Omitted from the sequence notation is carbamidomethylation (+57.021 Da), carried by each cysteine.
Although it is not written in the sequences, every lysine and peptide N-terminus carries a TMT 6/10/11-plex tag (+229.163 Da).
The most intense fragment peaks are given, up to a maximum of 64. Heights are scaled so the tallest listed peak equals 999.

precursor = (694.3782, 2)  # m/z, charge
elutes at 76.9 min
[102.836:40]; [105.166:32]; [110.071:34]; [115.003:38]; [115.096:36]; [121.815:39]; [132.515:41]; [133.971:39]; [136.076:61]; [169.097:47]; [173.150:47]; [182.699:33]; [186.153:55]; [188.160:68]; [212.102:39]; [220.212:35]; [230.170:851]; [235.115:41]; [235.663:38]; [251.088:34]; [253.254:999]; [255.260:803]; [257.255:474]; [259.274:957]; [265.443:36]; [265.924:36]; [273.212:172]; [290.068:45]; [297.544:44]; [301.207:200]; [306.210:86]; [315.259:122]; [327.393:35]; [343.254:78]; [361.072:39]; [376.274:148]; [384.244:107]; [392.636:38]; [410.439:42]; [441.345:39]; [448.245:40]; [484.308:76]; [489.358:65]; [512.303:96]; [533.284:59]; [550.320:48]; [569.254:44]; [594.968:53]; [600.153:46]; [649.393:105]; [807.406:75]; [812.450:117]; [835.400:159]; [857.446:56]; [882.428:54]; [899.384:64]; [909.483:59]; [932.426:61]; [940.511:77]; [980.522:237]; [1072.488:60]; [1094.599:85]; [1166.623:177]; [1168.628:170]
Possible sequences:
#1 AM[Oxidation]QYCIK - probable, 90%
Molecular formula: C55[13C]8H104N12[15N]2O16S2; Theoretical neutral mass: 1386.7405 Da; Intensity explained: 27%; Cleavages seen: 6 of 6; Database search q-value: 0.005; Source protein: Actin-modulator (MGAL_10B002664, A0A8B6D0L8); Measured neutral mass: 1386.742 Da; Residues the ladder does not order: none
Peak assignments:
136.076: imm(Y)
230.170: intact tag
273.212: a1
301.207: b1
376.274: y1
384.244: b2-CH4SO
448.245: b2
489.358: y2
512.303: b3-CH4SO
649.393: y3
812.450: y4
835.400: b5-CH4SO
899.384: b5
940.511: y5

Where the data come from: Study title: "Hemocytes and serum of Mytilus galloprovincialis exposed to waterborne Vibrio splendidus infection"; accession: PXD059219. The specimen is from Mytilus galloprovincialis. Hemolymph pools centrifuged into hemocytes and serum; urea/thiourea/CHAPS lysis, acetone precipitation, TCEP/IAA, trypsin digestion; TMT-10plex labelling (5 control, 5 infected), high-pH reversed-phase fractionation into 8 fractions; nanoLC-MS/MS on LTQ-Orbitrap Elite. Conditions of this sample: run type: fraction series; material: hemocytes; tmt mix: 5 control and 5 Vibrio splendidus infected pools; fraction: high pH fraction 7. The protein sample was treated with trypsin for digestion. Data acquired on LTQ Orbitrap Elite.